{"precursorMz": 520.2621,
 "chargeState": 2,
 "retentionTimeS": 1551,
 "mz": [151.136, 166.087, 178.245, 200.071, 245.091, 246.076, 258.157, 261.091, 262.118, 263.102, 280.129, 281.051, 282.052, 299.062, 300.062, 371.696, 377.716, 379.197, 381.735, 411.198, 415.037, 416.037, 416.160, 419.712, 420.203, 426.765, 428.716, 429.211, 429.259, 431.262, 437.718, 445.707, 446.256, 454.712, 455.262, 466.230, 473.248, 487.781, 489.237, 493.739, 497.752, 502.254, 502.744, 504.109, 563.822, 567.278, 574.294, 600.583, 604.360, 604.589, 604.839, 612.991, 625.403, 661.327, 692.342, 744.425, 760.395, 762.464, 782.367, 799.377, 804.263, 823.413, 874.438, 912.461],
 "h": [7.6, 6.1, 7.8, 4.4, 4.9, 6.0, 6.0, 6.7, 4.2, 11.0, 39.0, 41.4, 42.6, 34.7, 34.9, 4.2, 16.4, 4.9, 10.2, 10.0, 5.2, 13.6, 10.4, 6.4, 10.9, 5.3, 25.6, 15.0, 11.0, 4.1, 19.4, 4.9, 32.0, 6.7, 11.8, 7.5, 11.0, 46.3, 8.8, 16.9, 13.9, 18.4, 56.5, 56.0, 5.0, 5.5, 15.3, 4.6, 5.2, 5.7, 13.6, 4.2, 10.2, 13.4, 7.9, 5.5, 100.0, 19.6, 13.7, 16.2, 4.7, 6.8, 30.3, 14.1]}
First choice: TRSQTSVNF, 99%
Modifications: none; Molecular formula: C43H70N14O16; Calculated mass: 1038.5094 Da; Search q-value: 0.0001; Observed mass: 1038.510 Da
Peak assignments: b7 (760.40), y2 (280.13), b8 (874.44), b8-18^2+ (428.72), b8^2+ (437.72), b5 (574.29), b8-17^2+ (429.21), y7 (782.37), b6 (661.33), b4 (473.25), y2-17 (263.10), y4 (466.23), y1 (166.09), b2 (258.16), y5 (567.28), y3 (379.20), b7-18^2+ (371.70), y2-18 (262.12)

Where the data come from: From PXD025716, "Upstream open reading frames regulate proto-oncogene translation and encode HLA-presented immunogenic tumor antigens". The specimen is from Homo sapiens. Conditions of this sample: material: CD34-enriched hematopoietic progenitor cells from mobilized blood; clinical group: benign (no hematological malignancy); extract: HLA class I peptides (W6/32 immunoaffinity); method: nano-LC-MS/MS, Orbitrap Fusion Lumos, CID, positive. Take into account that no protease digestion was applied to these peptides. Ion dissociation was performed by CID.